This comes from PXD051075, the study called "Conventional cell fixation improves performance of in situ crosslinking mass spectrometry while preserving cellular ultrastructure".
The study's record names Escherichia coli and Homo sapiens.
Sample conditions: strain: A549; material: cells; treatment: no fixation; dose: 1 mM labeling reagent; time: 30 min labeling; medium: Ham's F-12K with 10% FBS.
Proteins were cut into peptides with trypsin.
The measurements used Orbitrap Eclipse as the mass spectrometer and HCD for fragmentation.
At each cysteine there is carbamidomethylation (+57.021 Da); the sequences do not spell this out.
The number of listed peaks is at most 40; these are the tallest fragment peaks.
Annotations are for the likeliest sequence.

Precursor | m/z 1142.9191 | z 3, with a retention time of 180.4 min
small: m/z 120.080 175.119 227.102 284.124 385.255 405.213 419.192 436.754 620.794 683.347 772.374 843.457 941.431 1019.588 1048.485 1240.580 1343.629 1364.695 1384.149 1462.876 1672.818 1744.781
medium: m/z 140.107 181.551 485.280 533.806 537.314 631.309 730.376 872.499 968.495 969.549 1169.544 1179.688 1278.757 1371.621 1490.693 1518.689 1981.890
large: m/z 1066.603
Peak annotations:
m/z 1066.60: y10+
m/z 1518.69: b13+
m/z 1179.69: y11+
m/z 1371.62: b12+
m/z 533.81: y10++
m/z 485.28: y9++
m/z 1278.76: y12+
m/z 1169.54: b10+
m/z 1490.69: a13+
m/z 969.55: y9+
m/z 631.31: int(PEGYK[Propionyl])
m/z 872.50: y8+
m/z 730.38: int(PEGYK[Propionyl]V)
m/z 284.12: int(PEG)
m/z 385.26: y3+
m/z 683.35: b6+
m/z 1240.58: b11+
m/z 405.21: int(GYK[Propionyl])
m/z 175.12: y1+
m/z 436.75: y8++
m/z 941.43: b8+
m/z 620.79: b11++
m/z 120.08: immonium F
m/z 1744.78: b15+
m/z 227.10: int(PE)
m/z 1462.88: y13+
m/z 1343.63: a12+
Putative peptide: NRPLSDEELDAMFPEGYK[Propionyl]VLPPPAGYVPIR
Match confidence: fairly confident
Next best: none in contention
Modified residues: propionylation on K18
Mass error: +0.7 ppm
Intensity explained: 79%
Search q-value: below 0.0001
From protein: Splicing factor 3B subunit 1 (SF3B1, O75533)
Position in protein: 396-425
Precursor neutral mass: 3425.735 Da
Order not shown by the fragments: N1-D6, L9-D10, P14-E15, G16-Y17, P23-V27, P28-I29